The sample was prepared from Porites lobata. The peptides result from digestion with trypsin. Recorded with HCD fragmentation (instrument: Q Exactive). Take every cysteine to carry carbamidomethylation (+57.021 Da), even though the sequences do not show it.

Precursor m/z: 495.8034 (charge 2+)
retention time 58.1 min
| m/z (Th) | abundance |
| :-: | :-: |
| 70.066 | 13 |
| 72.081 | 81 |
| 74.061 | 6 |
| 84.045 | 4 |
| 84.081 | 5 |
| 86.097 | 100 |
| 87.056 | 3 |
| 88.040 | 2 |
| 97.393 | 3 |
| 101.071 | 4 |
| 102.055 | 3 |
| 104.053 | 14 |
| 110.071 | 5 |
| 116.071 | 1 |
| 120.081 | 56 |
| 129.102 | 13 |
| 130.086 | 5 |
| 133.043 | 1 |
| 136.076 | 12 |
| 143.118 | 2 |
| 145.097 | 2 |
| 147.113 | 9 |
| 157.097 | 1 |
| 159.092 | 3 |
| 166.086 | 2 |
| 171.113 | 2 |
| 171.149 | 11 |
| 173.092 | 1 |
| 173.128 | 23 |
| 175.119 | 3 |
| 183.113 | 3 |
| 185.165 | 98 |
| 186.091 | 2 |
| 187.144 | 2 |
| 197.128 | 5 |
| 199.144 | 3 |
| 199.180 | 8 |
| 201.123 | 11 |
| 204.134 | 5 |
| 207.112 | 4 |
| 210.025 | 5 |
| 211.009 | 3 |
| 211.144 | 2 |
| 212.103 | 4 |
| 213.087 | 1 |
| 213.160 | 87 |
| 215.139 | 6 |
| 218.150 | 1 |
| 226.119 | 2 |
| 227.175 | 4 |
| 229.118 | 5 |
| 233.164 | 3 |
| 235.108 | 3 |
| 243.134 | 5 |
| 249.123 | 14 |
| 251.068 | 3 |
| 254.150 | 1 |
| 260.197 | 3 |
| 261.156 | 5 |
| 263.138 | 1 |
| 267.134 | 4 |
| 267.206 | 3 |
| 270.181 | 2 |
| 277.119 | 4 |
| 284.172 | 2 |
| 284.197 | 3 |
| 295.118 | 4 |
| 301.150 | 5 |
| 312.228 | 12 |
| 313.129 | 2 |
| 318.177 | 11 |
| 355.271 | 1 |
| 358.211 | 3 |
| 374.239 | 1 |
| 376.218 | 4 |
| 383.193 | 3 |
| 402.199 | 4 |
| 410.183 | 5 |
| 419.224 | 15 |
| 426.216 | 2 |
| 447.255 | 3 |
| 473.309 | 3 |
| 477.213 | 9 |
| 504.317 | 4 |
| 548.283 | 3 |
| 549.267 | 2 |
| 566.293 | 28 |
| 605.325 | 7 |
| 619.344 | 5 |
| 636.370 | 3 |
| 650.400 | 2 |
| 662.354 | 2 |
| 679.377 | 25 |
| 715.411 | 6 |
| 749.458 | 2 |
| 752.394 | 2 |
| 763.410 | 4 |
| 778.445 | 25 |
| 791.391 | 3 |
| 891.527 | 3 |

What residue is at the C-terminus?
The residue is lysine (K).

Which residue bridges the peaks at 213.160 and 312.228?
The residue mass of valine (V) is 99.068, which matches the gap of 99.068.

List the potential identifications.
VLVLFTNGK
Match probability: 99%
Runners-up: none in contention

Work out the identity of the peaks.
y1 (147.113) | y2 (204.134) | y3 (318.177) | y4 (419.224) | y5 (566.293) | y6 (679.377) | y7 (778.445) | y8 (891.527) | b2 (213.160) | b3 (312.228) | y1-H2O (129.102) | y1-NH3 (130.086) | y3-NH3 (301.150) | y4-NH3 (402.199) | y5-H2O (548.283) | y5-NH3 (549.267) | y6-NH3 (662.354) | a2 (185.165) | internal FT (249.123) | internal LVLF (473.309) | immonium V (72.081) | immonium T (74.061) | immonium K-NH3 (84.081) | immonium L/I (86.097) | immonium N (87.056) | immonium F (120.081)

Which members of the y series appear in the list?
y1, y2, y3, y4, y5, y6, y7 and y8.

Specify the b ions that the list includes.
b2 and b3.

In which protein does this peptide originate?
VWFA domain-containing protein (PLOB_00009180, A0ABN8QPX3), residues 148 to 156 (not unique: other genes encoding it, 1).